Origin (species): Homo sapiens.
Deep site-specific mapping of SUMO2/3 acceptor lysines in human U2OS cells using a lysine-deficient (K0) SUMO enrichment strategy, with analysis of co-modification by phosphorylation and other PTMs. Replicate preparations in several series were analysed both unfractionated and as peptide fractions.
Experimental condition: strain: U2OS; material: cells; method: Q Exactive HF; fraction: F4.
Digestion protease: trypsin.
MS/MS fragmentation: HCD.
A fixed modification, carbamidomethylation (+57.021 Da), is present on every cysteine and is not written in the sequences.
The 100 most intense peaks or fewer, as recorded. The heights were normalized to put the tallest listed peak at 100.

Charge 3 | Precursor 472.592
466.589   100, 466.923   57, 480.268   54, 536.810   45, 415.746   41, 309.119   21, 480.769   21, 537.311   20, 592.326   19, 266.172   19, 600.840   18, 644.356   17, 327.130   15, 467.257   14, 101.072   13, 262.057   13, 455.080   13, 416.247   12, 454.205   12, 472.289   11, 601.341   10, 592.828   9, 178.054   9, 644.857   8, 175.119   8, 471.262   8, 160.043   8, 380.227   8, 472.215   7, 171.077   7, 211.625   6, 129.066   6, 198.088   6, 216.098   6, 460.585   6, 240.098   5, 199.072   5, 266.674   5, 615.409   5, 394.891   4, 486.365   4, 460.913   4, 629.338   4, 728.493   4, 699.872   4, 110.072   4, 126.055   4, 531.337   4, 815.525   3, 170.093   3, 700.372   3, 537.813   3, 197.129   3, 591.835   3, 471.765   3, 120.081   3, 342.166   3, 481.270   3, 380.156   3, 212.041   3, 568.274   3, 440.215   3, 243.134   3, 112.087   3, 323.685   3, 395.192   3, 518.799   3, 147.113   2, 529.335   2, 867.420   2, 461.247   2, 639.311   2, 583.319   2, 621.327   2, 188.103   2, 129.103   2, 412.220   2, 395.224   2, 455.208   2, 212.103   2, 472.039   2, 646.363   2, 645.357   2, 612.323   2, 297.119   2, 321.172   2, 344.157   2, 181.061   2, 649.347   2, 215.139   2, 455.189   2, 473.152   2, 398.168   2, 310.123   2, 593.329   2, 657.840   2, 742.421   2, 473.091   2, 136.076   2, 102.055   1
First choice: QSQLEALDSLRR
How sure: almost certain, 99%
Runners-up: none found
Molecular formula: C58H102N20O21
Protein: Protein strawberry notch homolog 2 (SBNO2, Q9Y2G9)
Location: 1101-1112
Species: Homo sapiens
Labelled peaks:
a1	101.072
immonium E	102.055
immonium R-NH3	112.087
y1	175.119
a2	188.103
b2-H2O	198.088
b2-NH3	199.072
internal-LE-CO	215.139
b2	216.098
internal-LE	243.134
y4²⁺	266.172
y4²⁺ isotope	266.674
y5²⁺	323.685
b3-NH3	327.130
b3	344.157
y6²⁺	380.227
y7²⁺	415.746
y7²⁺ isotope	416.247
b4-NH3	440.215
parent-H2O³⁺	466.589
parent-H2O³⁺ isotope	466.923
parent-H2O³⁺ 2nd isotope	467.257
y8²⁺	480.268
y8²⁺ isotope	480.769
y8²⁺ 2nd isotope	481.270
y4	531.337
y9²⁺	536.810
y9²⁺ isotope	537.311
y9²⁺ 2nd isotope	537.813
b5-H2O	568.274
y10-H2O²⁺	591.835
y10-NH3²⁺	592.326
y10-NH3²⁺ isotope	592.828
y10-NH3²⁺ 2nd isotope	593.329
y10²⁺	600.840
y10²⁺ isotope	601.341
b11-H2O²⁺	612.323
b11²⁺	621.327
y5-NH3	629.338
b6-H2O	639.311
y11²⁺	644.356
y11²⁺ isotope	644.857
y11²⁺ 2nd isotope	645.357
y5	646.363
y6-NH3	742.421
b8-H2O	867.420